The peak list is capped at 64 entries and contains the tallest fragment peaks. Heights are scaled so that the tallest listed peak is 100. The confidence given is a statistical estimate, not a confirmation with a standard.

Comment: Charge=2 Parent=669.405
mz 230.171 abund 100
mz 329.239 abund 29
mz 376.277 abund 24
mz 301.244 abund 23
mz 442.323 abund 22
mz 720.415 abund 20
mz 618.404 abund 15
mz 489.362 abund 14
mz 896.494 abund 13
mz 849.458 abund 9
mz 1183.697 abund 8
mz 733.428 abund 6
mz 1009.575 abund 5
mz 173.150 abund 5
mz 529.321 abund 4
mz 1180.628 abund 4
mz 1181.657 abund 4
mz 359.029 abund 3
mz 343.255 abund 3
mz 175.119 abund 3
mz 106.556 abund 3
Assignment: (+229.16)-VLYDEIK(+229.16) (prob. 50%) or (+229.16)-VLYDELK(+229.16) (prob. 50%)
The sequence fits with Ile and with Leu.
Observed mass: 1336.795 Da
Fragment ions for the leading candidate: cleaved tag 230.171; a1 301.244; b1 329.239; y1 376.277; b2 442.323; y2 489.362; y3 618.404; b4 720.415; y4 733.428; b5 849.458; y5 896.494; y6 1009.575

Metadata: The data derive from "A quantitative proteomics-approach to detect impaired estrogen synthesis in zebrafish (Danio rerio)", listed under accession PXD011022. The specimen is from Danio rerio. Sample details: material: liver; time: 21 days exposure. The digesting enzyme was trypsin. Run on Q Exactive.